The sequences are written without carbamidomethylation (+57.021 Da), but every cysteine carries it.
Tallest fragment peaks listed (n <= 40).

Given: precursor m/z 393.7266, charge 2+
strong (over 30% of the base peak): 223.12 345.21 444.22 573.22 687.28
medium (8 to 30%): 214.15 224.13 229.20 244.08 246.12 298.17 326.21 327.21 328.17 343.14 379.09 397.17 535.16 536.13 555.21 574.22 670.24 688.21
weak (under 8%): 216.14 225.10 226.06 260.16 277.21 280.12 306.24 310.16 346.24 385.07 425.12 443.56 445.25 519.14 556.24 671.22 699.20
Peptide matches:
* VNEVVAR (confidence 99%)
Mods: none
Precursor mass error: -1.1 ppm
Backbone bonds with an ion: 5 of 6
Source protein: ATP-dependent protease PrkA (prkA, P39134)
Position in protein: 600-606
Taxon: Bacillus subtilis
Observed mass: 785.439 Da
Fragment matches: 214.15 (b2); 223.12 (y4++); 246.12 (y2); 326.21 (b3-NH3); 328.17 (y3-NH3); 343.14 (b3); 345.21 (y3); 425.12 (b4-NH3); 444.22 (y4); 445.25 (y4 isotope); 573.22 (y5); 574.22 (y5 isotope); 687.28 (y6); 688.21 (y6 isotope)

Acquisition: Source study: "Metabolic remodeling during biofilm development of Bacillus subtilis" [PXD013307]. The sample under study is from Bacillus subtilis subsp. subtilis NCIB 3610 = ATCC 6051 = DSM 10. The sample: strain: NCIB 3610; material: pellicle biofilm cells; time: 32 h. The digesting enzyme was trypsin. Fragmentation: HCD. Low-resolution MS/MS; allow 0.5 m/z on fragment masses.